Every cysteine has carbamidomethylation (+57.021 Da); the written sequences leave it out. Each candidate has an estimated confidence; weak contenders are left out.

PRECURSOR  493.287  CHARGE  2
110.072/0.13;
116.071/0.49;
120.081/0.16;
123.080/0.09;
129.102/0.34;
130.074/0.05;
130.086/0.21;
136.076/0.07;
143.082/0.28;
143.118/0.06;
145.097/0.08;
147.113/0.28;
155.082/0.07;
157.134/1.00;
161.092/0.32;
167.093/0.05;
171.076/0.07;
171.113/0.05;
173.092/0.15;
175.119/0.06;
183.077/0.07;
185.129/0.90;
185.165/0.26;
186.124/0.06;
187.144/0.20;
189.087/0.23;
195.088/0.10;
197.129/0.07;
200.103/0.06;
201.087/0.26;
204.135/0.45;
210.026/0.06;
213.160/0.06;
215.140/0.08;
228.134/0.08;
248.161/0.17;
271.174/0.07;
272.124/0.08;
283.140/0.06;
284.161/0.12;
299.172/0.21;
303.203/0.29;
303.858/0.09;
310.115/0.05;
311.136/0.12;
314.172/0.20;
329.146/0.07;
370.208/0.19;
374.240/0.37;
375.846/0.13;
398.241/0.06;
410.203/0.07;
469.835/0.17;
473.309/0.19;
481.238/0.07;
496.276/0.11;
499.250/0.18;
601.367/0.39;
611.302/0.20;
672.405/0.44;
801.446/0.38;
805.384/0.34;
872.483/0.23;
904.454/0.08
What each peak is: 147.113 = y(1) | 204.135 = y(2) | 303.203 = y(3) | 374.240 = y(4) | 473.309 = y(5) | 601.367 = y(7) | 672.405 = y(8) | 801.446 = y(9) | 872.483 = y(10) | 185.129 = b(2) | 314.172 = b(3) | 129.102 = y(1)-H2O | 130.086 = y(1)-NH3 | 186.124 = y(2)-H2O | 157.134 = a(2) | 143.118 = internal AV-CO | 171.113 = internal AV | 173.092 = internal AE-CO | 183.077 = internal AE-H2O | 200.103 = internal AGA | 201.087 = internal AE | 228.134 = internal GAV | 272.124 = internal AEA | 299.172 = internal AGAV | 329.146 = internal AEAG
Best match: LAEAGAVAVGK (0.99)
Modifications: none; Chemical formula: C43H76N12O14; Matched intensity: 56%; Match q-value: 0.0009; Residues whose order the peaks leave open: G5-A6

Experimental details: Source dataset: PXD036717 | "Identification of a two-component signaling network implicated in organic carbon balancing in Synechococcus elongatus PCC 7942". The sample originates from Synechococcus elongatus PCC 7942 = FACHB-805. Digested with trypsin. The data come from Q Exactive. The peak lists were processed by MaxQuant, which moves fragments of known charge to their 1+ m/z.